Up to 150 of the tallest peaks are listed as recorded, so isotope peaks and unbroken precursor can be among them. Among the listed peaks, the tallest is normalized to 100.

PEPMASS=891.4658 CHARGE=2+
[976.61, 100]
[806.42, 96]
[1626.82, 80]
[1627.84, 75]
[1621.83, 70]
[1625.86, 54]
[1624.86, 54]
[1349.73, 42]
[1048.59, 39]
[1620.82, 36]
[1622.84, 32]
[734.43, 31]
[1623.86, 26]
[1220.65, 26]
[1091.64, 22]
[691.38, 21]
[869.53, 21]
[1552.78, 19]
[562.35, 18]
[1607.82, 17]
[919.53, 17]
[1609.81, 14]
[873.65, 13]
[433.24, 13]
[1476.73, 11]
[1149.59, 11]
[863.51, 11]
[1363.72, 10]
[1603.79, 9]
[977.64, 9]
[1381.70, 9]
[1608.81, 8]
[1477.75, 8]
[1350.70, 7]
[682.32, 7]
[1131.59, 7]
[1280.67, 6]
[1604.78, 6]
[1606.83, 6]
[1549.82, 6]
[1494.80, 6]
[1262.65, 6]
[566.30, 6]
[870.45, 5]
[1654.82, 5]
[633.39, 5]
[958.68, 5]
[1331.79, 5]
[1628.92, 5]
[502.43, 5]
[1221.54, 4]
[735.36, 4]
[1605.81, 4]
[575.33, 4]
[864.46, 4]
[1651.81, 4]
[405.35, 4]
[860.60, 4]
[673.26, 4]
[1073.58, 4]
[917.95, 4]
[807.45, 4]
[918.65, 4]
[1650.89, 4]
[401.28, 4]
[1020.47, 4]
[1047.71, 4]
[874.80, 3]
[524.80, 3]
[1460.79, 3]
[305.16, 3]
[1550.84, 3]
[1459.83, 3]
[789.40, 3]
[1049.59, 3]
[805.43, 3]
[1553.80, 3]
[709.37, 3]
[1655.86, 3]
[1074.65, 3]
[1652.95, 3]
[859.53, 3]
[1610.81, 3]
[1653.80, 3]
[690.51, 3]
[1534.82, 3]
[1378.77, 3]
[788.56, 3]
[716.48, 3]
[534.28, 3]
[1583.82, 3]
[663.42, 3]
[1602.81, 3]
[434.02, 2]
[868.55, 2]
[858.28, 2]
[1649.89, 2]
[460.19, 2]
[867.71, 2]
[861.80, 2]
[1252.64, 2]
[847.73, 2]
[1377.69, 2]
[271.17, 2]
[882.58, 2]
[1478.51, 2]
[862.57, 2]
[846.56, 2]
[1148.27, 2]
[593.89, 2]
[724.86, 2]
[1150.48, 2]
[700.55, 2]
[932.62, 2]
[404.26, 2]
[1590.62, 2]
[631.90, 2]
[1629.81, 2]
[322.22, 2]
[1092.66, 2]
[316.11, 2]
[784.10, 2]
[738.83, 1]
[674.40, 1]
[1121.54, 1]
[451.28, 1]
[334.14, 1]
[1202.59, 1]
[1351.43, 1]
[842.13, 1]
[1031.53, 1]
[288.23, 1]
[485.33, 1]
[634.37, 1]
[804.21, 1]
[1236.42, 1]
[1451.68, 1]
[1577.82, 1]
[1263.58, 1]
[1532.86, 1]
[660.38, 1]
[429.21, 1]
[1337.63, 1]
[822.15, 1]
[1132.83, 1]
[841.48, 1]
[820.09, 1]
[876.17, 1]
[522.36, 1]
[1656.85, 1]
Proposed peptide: [TMTpro]-QEEDLETMTILR - near certain, 99%
PTMs: a TMTpro tag on the N-terminus
Monoisotopic mass: 1780.9202 Da
Precursor mass error: -1.7 ppm
Explained intensity: 44%
Bonds covered: 11 of 11
Species: Homo sapiens
Observed mass: 1780.917 Da
What each peak is: 401.28 y3, 405.35 a1, 433.24 b1, 502.43 y4, 534.28 a2, 562.35 b2, 633.39 y5, 634.37 y5 iso1, 663.42 a3, 691.38 b3, 716.48 y6-H2O, 734.43 y6, 735.36 y6 iso1, 789.40 b4-NH3, 806.42 b4, 807.45 b4 iso1, 863.51 y7, 864.46 y7 iso1, 919.53 b5, 976.61 y8, 977.64 y8 iso1, 1048.59 b6, 1049.59 b6 iso1, 1073.58 y9-H2O, 1091.64 y9, 1092.66 y9 iso1, 1131.59 b7-H2O, 1149.59 b7, 1150.48 b7 iso1, 1220.65 y10, 1221.54 y10 iso1, 1252.64 a8, 1262.65 b8-H2O, 1280.67 b8, 1349.73 y11, 1350.70 y11 iso1, 1363.72 b9-H2O, 1381.70 b9, 1476.73 b10-H2O, 1494.80 b10, 1607.82 b11, 1608.81 b11 iso1

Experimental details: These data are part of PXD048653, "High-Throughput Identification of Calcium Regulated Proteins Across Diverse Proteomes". Taxon: Homo sapiens. Experimental condition: strain: HEK293T; material: cell lysate, soluble fraction after heating; treatment: thermal gradient 42-62 °C (PISA); fraction: 3. Enzyme: trypsin. The fragmentation method was CID, and the measurements were made on Orbitrap Eclipse. Expect fragment mass errors of up to 0.5 m/z.